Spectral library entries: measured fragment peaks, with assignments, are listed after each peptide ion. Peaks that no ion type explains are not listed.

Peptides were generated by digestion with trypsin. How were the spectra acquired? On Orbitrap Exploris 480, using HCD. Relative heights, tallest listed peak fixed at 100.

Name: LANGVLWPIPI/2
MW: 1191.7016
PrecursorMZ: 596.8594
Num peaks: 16
159.092 5 Imm-W
185.129 2 b2
229.155 100 y2
271.140 2 internal-NGV
300.173 3 internal-LW
384.227 3 internal-NGVL
397.224 6 internal-LWP
427.267 3 a5
438.235 5 b5-NH3
455.263 5 b5
551.322 4 b6-NH3
568.350 5 b6
737.402 6 b7-NH3
754.430 6 b7
851.482 7 b8
964.561 2 b9
Estimated confidence: 0.99

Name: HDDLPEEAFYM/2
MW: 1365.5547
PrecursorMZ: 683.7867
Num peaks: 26
102.055 6 Imm-E
104.053 6 Imm-M
110.072 6 Imm-H
120.081 62 Imm-F
136.076 100 Imm-Y
150.059 18 y1
283.144 13 internal-FY-CO
311.140 9 internal-FY
313.122 54 y2
330.129 9 internal-EEA
354.154 6 b6^2
356.146 7 internal-PEE
368.122 10 b3
418.676 24 b7^2
427.183 5 internal-PEEA
453.213 9 a4
454.194 13 b8^2
481.205 31 b4
707.301 17 b6
836.343 37 b7
889.372 5 b8-H2O
907.379 86 b8
1026.457 17 a9
1036.444 7 b9-H2O
1054.448 75 b9
1217.515 5 b10
Estimated confidence: 0.99